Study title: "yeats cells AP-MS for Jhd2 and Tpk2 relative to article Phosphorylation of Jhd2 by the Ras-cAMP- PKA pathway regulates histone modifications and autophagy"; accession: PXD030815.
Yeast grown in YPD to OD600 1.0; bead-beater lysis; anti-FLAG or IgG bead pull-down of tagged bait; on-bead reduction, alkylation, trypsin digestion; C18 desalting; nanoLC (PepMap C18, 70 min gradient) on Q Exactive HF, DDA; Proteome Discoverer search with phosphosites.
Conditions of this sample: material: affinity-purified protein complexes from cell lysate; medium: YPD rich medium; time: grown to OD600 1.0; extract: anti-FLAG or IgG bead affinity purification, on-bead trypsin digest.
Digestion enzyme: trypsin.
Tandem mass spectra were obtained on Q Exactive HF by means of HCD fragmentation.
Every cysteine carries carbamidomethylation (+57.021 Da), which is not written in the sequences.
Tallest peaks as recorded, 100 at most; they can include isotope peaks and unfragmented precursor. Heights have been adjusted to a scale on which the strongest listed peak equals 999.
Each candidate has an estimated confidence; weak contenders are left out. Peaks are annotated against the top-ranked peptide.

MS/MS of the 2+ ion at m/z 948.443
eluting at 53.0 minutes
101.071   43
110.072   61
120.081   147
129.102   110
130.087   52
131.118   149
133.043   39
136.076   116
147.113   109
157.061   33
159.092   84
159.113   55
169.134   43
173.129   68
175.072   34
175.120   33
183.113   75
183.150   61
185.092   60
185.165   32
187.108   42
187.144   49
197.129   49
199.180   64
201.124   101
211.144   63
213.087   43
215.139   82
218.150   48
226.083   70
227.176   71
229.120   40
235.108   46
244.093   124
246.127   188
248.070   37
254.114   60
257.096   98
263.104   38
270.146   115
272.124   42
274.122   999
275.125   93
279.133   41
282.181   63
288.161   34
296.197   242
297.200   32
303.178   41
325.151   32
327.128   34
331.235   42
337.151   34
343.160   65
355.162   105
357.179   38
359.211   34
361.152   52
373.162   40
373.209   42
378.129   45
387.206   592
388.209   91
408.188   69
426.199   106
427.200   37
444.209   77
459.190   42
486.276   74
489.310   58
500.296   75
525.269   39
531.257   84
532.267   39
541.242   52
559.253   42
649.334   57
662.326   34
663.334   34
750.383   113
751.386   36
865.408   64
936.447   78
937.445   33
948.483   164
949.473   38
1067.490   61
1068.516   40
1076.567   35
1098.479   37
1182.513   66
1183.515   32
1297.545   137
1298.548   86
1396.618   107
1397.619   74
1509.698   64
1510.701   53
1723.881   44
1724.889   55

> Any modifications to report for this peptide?
No reportable modification.

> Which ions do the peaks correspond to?
- 274.122: b2
- 387.206: b3
- 246.127: a2
- 1297.545: y12
- 750.383: y7
- 129.102: y1-H2O
- 147.113: y1
- 1396.618: y13
- 201.124: y2-NH3
- 275.125: b2+i
- 388.209: b3+i
- 1298.548: y12+i
- 215.139: internal TL
- 936.447: y9
- 500.296: b4
- 486.276: internal CIIV
- 1397.619: y13+i
- 227.176: internal II
- 1182.513: y11
- 865.408: y8
- 1509.698: y14
- 199.180: internal II-CO
- 1067.490: y10
- 489.310: y5
- 649.334: y6
- 1510.701: y14+i
- 130.087: y1-NH3
- 187.144: internal TL-CO
- 197.129: internal TL-H2O
- 218.150: y2
- 331.235: y3
- 133.043: imm. C(cam)
- 751.386: y7+i
- 359.211: a3
- 937.445: y9+i
- 1183.515: y11+i

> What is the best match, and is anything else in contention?
ICIIVDDMADTCGTLAK 90%

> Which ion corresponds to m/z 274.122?
The identity of the m/z 274.122 peak is b2: the first 2 residues (IC), charge 1+.

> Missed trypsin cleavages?
Zero missed sites.

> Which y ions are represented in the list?
y1, y2, y3, y5, y6, y7, y8, y9, y10, y11, y12, y13 and y14.

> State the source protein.
Ribose-phosphate pyrophosphokinase 3 (PRS3, P38689), residues 217 to 233.